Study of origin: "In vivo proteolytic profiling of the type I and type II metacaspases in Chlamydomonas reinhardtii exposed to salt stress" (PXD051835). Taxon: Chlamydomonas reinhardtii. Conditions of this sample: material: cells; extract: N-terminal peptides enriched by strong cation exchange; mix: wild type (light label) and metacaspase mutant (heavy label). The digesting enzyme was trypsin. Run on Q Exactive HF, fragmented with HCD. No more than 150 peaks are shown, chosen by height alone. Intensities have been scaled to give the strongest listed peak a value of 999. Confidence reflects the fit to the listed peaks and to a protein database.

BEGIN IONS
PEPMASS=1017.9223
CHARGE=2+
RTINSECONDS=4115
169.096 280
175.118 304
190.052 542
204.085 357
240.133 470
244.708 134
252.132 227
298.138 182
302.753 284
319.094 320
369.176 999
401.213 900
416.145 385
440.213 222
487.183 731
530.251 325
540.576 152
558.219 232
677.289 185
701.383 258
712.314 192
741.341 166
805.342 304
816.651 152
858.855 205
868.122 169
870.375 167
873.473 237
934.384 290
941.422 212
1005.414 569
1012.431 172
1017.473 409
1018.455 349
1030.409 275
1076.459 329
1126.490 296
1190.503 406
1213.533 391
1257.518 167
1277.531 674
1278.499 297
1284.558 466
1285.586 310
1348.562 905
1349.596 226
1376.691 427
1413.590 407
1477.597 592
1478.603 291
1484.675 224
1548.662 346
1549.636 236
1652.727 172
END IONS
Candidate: (ac)-M(ox)EPAAEASNAAEQM(ox)EPER, probability 99%
Molecular formula: C80H127N23O35S2
Precursor mass error: -0.3 ppm
Share of listed intensity explained: 63%
Protein: Uncharacterized protein (CHLRE_10g463700v5, A0A2K3DC35)
Protein positions: 1-18
Residues whose order the peaks leave open: P16-E17
Peaks accounted for:
y1+	175.118
y3+	401.213
y4+	530.251
y5+	677.289
y6+	805.342
y7+	934.384
y8+	1005.414
y9+	1076.459
y10+	1190.503
y11+	1277.531
y12+	1348.562
y13+	1477.597
y14+	1548.662
b1+	190.052
b2+	319.094
b3+	416.145
b4+	487.183
b5+	558.219
b10+	1030.409
y8-CH4SO+	941.422
y11-CH4SO+	1213.533
int PA	169.096
int PAA	240.133
int EPA	298.138
int EPAA	369.176
int PAAEA	440.213
y13+ 13C	1478.603